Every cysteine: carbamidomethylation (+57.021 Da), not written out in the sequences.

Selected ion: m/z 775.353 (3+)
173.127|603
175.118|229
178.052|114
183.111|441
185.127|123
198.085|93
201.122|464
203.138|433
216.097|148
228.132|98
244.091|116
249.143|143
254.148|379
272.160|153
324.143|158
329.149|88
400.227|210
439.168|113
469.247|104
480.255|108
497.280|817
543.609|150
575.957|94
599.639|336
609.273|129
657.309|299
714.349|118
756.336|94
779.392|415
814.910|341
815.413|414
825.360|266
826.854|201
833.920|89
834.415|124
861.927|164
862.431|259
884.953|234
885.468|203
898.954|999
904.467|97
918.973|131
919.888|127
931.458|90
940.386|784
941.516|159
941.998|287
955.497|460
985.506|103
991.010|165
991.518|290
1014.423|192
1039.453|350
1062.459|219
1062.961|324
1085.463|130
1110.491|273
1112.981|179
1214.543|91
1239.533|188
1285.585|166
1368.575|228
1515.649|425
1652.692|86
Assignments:
175.118,y1 +R
400.227,y3 +PQ
497.280,y4 +P
249.143,y4^2
657.309,y5 +C
825.360,y7 +GE[-18.0106]
940.386,y8 +D
1039.453,y9 +V
1110.491,y10 +A
1239.533,y11 +E
1368.575,y12 +E
1515.649,y13 +F
1652.692,y14 +H
826.854,y14^2
919.888,y15^2 +W
1062.459,y18^2 +AVD
1112.981,y19^2 +T
201.122,b2 +VT
272.160,b3 +A
1214.543,b10
1285.585,b11 +A
480.255,y4-NH3
183.111,b2-H2O
254.148,b3-H2O
173.127,a2
324.143,int(WH)
439.168,int(DWH)
1062.961,y18^2 13C
Candidate peptides:
  VTAVDWHFEEAVDGE[-18.0106]CPPQR 85%
  anything else 15%
Mods: dehydration on E15 | Source protein: Multifunctional protein CAD (CAD, P27708) | Protein positions: 1359-1378 | Protein's organism: Homo sapiens | Observed mass: 2323.037 Da | Stretches of unproven order: V4-D5, G14-E15, P18-Q19

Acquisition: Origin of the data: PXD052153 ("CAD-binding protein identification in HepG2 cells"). Species sampled: Homo sapiens. The study asks how CAD (trifunctional carbamoyl-phosphate synthase, aspartate transcarbamoylase, dihydroorotase) promotes cancer cell proliferation. FLAG-tagged CAD was affinity-purified from stably expressing HepG2 cells, and co-purifying proteins were identified by tandem mass spectrometry. Sample conditions: strain: HepG2; material: cell lysate; genotype: stable expression of FLAG-tagged CAD; treatment: pull-down with bait FLAG-CAD; extract: anti-FLAG M2 affinity purification, on-bead tryptic digest. Protein digestion was performed with trypsin. Instrument: Q Exactive, HCD.